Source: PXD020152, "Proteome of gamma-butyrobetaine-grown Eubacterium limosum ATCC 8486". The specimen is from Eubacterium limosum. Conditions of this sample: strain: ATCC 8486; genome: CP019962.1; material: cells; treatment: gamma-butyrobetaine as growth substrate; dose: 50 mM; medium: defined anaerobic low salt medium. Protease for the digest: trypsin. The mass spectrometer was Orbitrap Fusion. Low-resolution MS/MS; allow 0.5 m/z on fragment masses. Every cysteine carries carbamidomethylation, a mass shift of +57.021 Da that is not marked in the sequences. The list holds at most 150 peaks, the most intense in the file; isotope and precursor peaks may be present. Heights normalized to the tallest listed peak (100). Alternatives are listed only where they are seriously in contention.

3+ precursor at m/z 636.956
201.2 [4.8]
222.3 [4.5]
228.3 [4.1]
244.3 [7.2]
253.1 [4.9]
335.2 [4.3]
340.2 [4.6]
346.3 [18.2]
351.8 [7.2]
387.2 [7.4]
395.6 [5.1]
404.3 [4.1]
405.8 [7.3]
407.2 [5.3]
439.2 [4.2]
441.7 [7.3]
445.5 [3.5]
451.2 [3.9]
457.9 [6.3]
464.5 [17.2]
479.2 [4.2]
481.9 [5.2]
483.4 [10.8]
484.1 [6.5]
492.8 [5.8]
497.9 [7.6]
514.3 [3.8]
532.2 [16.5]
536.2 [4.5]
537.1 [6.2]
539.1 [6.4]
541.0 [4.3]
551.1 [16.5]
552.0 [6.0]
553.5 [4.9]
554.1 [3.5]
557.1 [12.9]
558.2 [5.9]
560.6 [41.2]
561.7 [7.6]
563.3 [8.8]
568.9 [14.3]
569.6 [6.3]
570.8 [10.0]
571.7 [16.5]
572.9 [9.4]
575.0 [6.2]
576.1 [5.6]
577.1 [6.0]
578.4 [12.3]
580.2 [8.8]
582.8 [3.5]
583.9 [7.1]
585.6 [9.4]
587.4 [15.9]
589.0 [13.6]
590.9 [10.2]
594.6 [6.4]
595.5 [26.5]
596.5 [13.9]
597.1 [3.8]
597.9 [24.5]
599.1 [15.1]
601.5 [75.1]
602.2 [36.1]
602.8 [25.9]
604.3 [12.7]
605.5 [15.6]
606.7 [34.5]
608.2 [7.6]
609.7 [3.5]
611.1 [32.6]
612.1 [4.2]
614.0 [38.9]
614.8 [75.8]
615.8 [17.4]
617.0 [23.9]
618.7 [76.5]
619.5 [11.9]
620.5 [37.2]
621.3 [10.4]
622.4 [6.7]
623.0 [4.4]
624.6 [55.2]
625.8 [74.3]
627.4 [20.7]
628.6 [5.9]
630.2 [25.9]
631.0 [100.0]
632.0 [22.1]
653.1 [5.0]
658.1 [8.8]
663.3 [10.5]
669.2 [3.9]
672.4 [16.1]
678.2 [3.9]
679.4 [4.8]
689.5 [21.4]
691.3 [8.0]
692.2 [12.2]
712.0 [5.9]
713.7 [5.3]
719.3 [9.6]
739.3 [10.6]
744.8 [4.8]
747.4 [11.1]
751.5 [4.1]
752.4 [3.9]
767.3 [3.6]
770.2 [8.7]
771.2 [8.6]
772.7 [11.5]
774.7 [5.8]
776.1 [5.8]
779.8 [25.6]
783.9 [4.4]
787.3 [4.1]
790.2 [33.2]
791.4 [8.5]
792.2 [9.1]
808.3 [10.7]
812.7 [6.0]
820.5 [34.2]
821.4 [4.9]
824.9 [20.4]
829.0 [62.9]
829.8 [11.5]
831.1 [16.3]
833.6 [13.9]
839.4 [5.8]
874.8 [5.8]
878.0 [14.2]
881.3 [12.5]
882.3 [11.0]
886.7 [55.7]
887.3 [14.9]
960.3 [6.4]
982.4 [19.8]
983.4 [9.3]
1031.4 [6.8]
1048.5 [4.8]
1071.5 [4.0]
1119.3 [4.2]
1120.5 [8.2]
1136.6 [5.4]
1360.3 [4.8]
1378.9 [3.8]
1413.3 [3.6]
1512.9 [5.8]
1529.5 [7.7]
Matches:
  HDVMAHVHTYGEQCPK, 0.99
Bonds covered: 12 of 15; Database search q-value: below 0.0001; From protein: Adenylosuccinate lyase (purB, A0AAC9QVI5); Position in protein: 78-93; Species: Eubacterium limosum; Precursor neutral mass: 1907.846 Da
Peak annotations: 244.3 [y2+] | 253.1 [b2+] | 346.3 [b6++] | 404.3 [y3+] | 464.5 [b8++] | 532.2 [y4+] | 536.2 [b5-H2O+] | 554.1 [b5+] | 560.6 [y9++] | 587.4 [b10-H2O++] | 624.6 [b11++] | 631.0 [precursor-H2O+++] | 663.3 [a6+] | 689.5 [b12++] | 691.3 [b6+] | 779.8 [y13++] | 790.2 [b7+] | 791.4 [b7+ isotope] | 829.0 [y14++] | 833.6 [b14++] | 881.3 [y7+] | 886.7 [y15++] | 982.4 [y8+] | 983.4 [y8+ isotope]